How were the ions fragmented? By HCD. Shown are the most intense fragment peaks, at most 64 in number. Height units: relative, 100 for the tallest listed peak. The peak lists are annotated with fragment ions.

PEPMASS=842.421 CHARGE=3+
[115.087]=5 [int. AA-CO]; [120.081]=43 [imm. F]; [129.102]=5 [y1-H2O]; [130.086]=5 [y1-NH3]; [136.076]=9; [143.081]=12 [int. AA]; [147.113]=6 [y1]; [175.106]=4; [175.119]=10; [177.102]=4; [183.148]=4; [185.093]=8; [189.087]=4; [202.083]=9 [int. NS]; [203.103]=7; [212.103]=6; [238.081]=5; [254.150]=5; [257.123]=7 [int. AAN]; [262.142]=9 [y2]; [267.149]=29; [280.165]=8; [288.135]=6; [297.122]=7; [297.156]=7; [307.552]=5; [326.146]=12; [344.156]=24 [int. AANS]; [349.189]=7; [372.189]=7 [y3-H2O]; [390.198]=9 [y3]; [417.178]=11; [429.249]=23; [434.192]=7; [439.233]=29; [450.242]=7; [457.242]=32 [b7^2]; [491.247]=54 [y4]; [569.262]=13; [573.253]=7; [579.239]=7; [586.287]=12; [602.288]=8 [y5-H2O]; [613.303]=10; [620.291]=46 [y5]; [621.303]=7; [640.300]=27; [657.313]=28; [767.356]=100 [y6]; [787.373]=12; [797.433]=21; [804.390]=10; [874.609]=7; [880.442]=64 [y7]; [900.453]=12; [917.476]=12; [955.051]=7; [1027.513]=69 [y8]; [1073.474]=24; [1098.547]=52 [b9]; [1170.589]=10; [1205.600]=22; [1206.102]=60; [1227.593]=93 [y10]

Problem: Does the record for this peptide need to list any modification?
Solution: Affirmative: carbamylation on the N-terminus.

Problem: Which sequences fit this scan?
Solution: {"[Carbamyl]-KQEREKAANSLEAFIFETQDK": 0.90}

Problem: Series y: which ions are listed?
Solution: y1, y2, y3, y4, y5, y6, y7, y8 and y10.

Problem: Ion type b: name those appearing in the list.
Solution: b7 and b9.

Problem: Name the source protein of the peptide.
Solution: Hypoxia up-regulated protein 1 (HYOU1, Q9Y4L1), residues 733 to 753.

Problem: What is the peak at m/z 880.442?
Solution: It is y7 at m/z 880.442: the last 7 residues (IFETQDK), charge 1+.